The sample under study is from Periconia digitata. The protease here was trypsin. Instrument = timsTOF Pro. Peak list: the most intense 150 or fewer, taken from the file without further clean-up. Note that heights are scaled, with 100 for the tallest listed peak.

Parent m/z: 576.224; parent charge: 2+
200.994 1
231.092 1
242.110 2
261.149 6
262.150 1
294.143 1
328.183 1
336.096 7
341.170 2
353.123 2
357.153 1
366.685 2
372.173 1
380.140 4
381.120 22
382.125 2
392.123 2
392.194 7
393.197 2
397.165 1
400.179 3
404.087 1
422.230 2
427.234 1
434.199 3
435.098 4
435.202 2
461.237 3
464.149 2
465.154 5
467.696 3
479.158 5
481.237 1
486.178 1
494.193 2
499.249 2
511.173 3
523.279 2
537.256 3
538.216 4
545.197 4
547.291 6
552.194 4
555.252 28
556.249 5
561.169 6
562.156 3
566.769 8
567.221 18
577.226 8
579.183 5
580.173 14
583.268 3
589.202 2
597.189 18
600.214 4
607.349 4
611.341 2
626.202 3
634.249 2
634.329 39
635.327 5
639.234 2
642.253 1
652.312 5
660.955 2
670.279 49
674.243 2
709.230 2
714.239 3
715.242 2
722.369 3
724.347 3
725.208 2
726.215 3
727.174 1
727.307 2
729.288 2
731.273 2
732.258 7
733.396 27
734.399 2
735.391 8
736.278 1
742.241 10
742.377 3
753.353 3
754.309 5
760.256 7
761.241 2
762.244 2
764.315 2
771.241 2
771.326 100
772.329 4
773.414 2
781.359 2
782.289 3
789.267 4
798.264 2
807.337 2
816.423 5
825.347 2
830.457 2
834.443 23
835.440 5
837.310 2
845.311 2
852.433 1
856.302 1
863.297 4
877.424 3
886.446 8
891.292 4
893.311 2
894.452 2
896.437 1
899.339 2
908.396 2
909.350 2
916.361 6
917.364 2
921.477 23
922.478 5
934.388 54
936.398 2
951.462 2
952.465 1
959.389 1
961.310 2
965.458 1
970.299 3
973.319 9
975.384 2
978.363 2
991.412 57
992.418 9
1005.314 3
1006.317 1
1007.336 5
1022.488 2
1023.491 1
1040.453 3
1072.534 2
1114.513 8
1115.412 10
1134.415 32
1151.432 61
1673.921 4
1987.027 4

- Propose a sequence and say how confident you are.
  #1 C[Carbamidomethyl]GYTDYMNK [0.99]

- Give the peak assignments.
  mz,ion
261.149,y2
262.150,y2 13C
353.123,a3
380.140,internal-YTD
381.120,b3
382.125,b3 13C
392.194,y3
393.197,y3 13C
464.149,b4-H2O
467.696,y7 2+
555.252,y4
567.221,precursor-H2O 2+
579.183,b5-H2O
597.189,b5
670.279,y5
732.258,a6
742.241,b6-H2O
754.309,y6-NH3
760.256,b6
771.326,y6
772.329,y6 13C
863.297,a7
891.292,b7
916.361,y7-H2O
917.364,y7-H2O 13C
934.388,y7
991.412,y8
992.418,y8 13C
1005.314,b8
1006.317,b8 13C
1151.432,precursor
Another precursor seems to contribute: SAASTVSIVC[Carbamidomethyl]R [z=2] - y5 634.329, y6 733.396, y7 834.443, y8 921.477